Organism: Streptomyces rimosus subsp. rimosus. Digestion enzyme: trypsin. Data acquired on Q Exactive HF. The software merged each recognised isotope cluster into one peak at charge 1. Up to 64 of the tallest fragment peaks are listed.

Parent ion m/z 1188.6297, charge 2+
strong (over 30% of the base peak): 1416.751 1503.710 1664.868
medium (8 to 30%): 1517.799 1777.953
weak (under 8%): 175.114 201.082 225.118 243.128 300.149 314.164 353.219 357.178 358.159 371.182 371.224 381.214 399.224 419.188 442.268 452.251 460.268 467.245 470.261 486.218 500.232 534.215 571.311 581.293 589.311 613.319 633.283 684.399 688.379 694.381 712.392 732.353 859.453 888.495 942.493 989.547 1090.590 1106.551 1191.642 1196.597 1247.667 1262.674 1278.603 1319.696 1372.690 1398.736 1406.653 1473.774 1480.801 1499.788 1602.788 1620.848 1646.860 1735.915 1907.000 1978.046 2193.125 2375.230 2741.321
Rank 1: ELGVAEIFTPGATTTSIVEWVR
Chance of being right: 99%
Mods: none
Calculated mass: 2375.2373 Da
Mass error: +3.2 ppm
Intensity explained: 68%
Bond coverage: 15 of 21
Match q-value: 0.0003
Protein's organism: Streptomyces rimosus
Observed mass: 2375.245 Da
Order taken from the database: E1-V4, S16-I17, W20-R22
Annotated peaks:
460.268 y3 +WVR
589.311 y4 +E
688.379 y5 +V
888.495 y7 +SI
989.547 y8 +T
1090.590 y9 +T
1191.642 y10 +T
1262.674 y11 +A
1319.696 y12 +G
1416.751 y13 +P
1517.799 y14 +T
1664.868 y15 +F
1777.953 y16 +I
1907.000 y17 +E
1978.046 y18 +A
399.224 b4
470.261 b5 +A
712.392 b7 +EI
859.453 b8 +F
1398.736 y13-H2O
1499.788 y14-H2O
1646.860 y15-H2O
381.214 b4-H2O
452.251 b5-H2O
581.293 b6-H2O
694.381 b7-H2O
942.493 b9-H2O
442.268 a5
684.399 a7
357.178 int GVAE